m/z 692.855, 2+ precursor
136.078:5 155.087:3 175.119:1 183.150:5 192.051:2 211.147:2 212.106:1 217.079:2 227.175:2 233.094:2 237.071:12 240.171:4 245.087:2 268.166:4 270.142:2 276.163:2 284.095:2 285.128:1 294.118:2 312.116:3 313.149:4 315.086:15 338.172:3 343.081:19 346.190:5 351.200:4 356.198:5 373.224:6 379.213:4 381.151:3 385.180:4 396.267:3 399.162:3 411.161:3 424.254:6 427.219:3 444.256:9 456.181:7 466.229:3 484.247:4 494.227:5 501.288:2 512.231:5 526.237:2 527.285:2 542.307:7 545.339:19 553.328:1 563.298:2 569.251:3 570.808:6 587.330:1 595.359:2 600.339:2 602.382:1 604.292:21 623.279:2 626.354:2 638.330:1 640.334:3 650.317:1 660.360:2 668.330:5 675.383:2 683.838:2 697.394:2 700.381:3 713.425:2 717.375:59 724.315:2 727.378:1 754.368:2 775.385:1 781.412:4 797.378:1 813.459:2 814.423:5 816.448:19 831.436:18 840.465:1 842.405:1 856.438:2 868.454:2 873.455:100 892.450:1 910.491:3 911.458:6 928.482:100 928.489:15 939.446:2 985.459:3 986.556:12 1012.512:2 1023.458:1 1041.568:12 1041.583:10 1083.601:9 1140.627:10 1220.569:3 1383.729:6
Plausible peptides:
- DEGPIGVIC(cam)APTR - secure
Molecular formula: C58H97N17O20S; Calculated mass: 1383.6816 Da; Cleavages seen: 11 of 12; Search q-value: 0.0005; Measured neutral mass: 1383.695 Da; Stretches of unproven order: D1-E2
Peaks accounted for:
* 175.119 = y_1
* 276.163 = y_2
* 373.224 = y_3
* 444.256 = y_4
* 604.292 = y_5
* 717.375 = y_6
* 816.448 = y_7
* 873.455 = y_8
* 986.556 = y_9
* 1083.601 = y_10
* 542.307 = y_10++
* 1140.627 = y_11
* 570.808 = y_11++
* 512.231 = b_5
* 569.251 = b_6
* 668.330 = b_7
* 781.412 = b_8
* 356.198 = y_3-NH3
* 856.438 = y_8-NH3
* 494.227 = b_5-H2O
* 650.317 = b_7-H2O
* 217.079 = a_2
* 640.334 = a_7
* 683.838 = precursor-H2O++
* 183.150 = PI-CO internal
* 211.147 = PI internal
* 268.166 = GPI internal

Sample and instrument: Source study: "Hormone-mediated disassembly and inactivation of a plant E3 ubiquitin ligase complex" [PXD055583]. The sample originates from Arabidopsis thaliana. Enzyme: trypsin. The instrument used was TripleTOF 5600.